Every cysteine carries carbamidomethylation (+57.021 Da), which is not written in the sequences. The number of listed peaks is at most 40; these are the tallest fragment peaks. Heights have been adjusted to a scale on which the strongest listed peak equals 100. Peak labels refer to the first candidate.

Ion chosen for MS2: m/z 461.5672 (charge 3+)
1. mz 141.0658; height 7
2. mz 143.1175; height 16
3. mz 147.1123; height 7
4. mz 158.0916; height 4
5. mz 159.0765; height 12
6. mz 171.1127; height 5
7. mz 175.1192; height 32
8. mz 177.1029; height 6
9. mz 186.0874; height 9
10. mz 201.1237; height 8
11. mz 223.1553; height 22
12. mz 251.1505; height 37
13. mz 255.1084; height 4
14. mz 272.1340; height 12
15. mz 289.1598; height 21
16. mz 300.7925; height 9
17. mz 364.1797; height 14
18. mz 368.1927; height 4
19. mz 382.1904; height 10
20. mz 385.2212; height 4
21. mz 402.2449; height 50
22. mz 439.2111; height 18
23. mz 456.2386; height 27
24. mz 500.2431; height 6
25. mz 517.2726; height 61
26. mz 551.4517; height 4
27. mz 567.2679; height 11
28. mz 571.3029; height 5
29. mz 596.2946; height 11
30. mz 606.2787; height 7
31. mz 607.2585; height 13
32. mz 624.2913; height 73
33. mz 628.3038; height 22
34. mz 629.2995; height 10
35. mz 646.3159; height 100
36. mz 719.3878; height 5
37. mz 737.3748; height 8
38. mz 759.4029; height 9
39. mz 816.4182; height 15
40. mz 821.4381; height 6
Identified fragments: 143.1175 is internal-GL-CO | 158.0916 is y1-NH3 | 171.1127 is internal-GL | 175.1192 is y1 | 186.0874 is internal-GQ | 223.1553 is a2 | 251.1505 is b2 | 272.1340 is y2-NH3 | 289.1598 is y2 | 364.1797 is b3-H2O | 382.1904 is b3 | 385.2212 is y3-NH3 | 402.2449 is y3 | 439.2111 is b4 | 500.2431 is y4-NH3 | 517.2726 is y4 | 567.2679 is b5 | 596.2946 is a6 | 606.2787 is b6-H2O | 607.2585 is b6-NH3 | 624.2913 is b6 | 628.3038 is y5-H2O | 646.3159 is y5 | 737.3748 is b7 | 759.4029 is y6 | 816.4182 is y7
Match: HLMGQGLEDLNR
Conf.: confident
Mods: none
Formula: C57H95N19O19S
Calculated monoisotopic mass: 1381.6772 Da
Precursor mass error: +1.8 ppm
Share of listed intensity explained: 84%
Cleavages seen: 10 of 11
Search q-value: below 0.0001
Protein: Cytochrome P450 family 8 subfamily B member 1 (Cyp8b1, G3V8J2)
Taxon: Rattus norvegicus
Precursor neutral mass: 1381.680 Da

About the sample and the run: The sample derives from Rattus norvegicus. Conditions of this sample: strain: Sprague-Dawley; material: liver; treatment: disulfiram; dose: 100 mg/kg body weight; medium: standard diet; time: 12 weeks. Digestion: trypsin. Instrument: Q Exactive; fragmentation: HCD.